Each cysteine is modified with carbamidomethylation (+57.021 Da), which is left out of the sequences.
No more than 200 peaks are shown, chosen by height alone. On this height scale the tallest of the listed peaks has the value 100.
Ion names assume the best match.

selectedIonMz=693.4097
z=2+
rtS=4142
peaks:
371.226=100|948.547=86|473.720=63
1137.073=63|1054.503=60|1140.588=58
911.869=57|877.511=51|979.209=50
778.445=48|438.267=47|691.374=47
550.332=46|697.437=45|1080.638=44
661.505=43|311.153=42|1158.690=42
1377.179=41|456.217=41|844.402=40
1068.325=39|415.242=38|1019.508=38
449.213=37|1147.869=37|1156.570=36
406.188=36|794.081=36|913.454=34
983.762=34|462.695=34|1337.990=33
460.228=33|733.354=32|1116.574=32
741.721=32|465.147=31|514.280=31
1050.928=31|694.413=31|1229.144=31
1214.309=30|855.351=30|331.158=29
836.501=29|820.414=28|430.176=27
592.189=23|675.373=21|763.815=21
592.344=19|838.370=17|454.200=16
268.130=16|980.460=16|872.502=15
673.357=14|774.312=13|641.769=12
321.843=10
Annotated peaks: y4 550.332 | y6 778.445 | y7 877.511 | y8 948.547 | y10 1158.690 | b4 438.267
Proposed sequence: LNPLAVVEVLYR
Conf.: good, 90%
Also possible: none
Formula: C65H108N16O17 | Explained intensity: 14% | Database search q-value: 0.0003

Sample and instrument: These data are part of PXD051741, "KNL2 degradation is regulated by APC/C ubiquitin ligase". Sample source (organism): Arabidopsis thaliana. Experimental condition: extract: IgG bead affinity purification, in-gel tryptic digest. The peptides result from digestion with trypsin. Acquisition was done on maXis.